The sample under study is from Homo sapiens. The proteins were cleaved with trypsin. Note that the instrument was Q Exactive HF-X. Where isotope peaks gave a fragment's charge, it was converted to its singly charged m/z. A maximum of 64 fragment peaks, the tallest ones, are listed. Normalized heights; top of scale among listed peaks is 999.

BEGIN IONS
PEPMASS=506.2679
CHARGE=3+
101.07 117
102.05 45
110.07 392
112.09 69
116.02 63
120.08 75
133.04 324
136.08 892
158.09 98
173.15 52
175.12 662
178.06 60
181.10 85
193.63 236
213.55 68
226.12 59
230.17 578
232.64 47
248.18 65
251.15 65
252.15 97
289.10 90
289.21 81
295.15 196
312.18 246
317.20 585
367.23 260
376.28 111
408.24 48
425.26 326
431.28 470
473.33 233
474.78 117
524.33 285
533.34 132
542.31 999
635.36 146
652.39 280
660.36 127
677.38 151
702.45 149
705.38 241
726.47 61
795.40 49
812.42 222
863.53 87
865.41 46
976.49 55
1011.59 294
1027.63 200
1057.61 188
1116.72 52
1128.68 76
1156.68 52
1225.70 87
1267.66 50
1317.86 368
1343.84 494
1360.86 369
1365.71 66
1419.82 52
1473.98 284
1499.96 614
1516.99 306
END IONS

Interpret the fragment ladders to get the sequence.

Precursor neutral mass is 1515.782 Da (m/z 506.2679, charge state 3+).

y ions: C-terminus first, starting mass water plus a proton (19.018):
y1 175.12: +156.10 = R
y2 312.18: +137.06 = H
y3 425.26: +113.08 = L/I
y4 524.33: +99.07 = V
y5 652.39: +128.06 = Q
y6 812.42: +160.03 = C(+57.02)
From: last y ion; to: whole peptide (MH+); difference: 704.37 = unidentified residues

b ions in order from the N-terminus, measured from a proton (1.007):
b1 317.20: +316.19 = S with the terminal +229.16
b3 542.31: +225.11 = a gap that could be P + Q
b4 705.38: +163.07 = Y
b5 865.41: +160.03 = C(+57.02)

Sequence with mass gaps: [TMT6plex]-S{225.11}YC[Carbamidomethyl]QVLHR. Mass does not tell L from I, so L stands for either.

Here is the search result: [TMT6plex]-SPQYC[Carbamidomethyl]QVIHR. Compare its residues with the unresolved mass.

The gap of 225.11 is PQ, calculated 225.111.
Peptide mass: 1515.782 Da (calculated).

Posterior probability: 0.99
Identified fragments:
m/z 175.12: y1
m/z 312.18: y2
m/z 425.26: y3
m/z 524.33: y4
m/z 652.39: y5
m/z 812.42: y6
m/z 317.20: b1
m/z 542.31: b3
m/z 705.38: b4
m/z 865.41: b5
m/z 158.09: y1-NH3
m/z 295.15: y2-NH3
m/z 408.24: y3-NH3
m/z 635.36: y5-NH3
m/z 795.40: y6-NH3
m/z 289.21: a1
m/z 677.38: a4
m/z 226.12: int. PQ
m/z 251.15: int. IH
m/z 289.10: int. C[Carbamidomethyl]Q
m/z 101.07: Q immonium
m/z 110.07: H immonium
m/z 112.09: R-NH3 immonium
m/z 133.04: C(cam) immonium
m/z 136.08: Y immonium
m/z 230.17: cleaved tag